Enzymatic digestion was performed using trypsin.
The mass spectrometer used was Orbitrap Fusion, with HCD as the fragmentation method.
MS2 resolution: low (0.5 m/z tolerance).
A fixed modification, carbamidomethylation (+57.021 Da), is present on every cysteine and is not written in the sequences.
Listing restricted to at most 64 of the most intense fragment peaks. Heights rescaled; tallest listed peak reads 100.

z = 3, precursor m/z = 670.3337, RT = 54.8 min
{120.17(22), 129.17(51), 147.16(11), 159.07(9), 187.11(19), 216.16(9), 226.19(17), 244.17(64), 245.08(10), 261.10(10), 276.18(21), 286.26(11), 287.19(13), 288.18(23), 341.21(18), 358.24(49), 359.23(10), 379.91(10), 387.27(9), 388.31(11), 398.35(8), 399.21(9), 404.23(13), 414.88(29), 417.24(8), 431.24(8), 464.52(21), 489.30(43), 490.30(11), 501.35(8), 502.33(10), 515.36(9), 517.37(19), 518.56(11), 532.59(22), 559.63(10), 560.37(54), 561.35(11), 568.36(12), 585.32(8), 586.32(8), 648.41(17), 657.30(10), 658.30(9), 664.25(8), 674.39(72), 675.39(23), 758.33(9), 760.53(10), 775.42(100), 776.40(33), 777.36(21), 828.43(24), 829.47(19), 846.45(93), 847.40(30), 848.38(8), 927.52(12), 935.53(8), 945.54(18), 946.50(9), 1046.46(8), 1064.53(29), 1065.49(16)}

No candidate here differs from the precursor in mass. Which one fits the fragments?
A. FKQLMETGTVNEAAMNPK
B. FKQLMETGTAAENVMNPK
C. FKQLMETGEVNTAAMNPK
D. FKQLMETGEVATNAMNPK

D - FKQLMETGEVATNAMNPK.

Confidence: confident
Marked peaks: 147.16 (y_1) | 244.17 (y_2) | 358.24 (y_3) | 489.30 (y_4) | 560.37 (y_5) | 674.39 (y_6) | 775.42 (y_7) | 388.31 (y_7²⁺) | 846.45 (y_8) | 945.54 (y_9) | 276.18 (b_2) | 404.23 (b_3) | 517.37 (b_4) | 648.41 (b_5) | 935.53 (b_8) | 1064.53 (b_9) | 129.17 (y_1-H2O) | 226.19 (y_2-H2O) | 341.21 (y_3-NH3) | 657.30 (y_6-NH3) | 828.43 (y_8-H2O) | 927.52 (y_9-H2O) | 387.27 (b_3-NH3) | 664.25 (parent-H2O³⁺) | 120.17 (imm(F)) | 359.23 (y_3 iso1) | 490.30 (y_4 iso1) | 561.35 (y_5 iso1) | 675.39 (y_6 iso1) | 776.40 (y_7 iso1) | 847.40 (y_8 iso1) | 946.50 (y_9 iso1) | 1065.49 (b_9 iso1)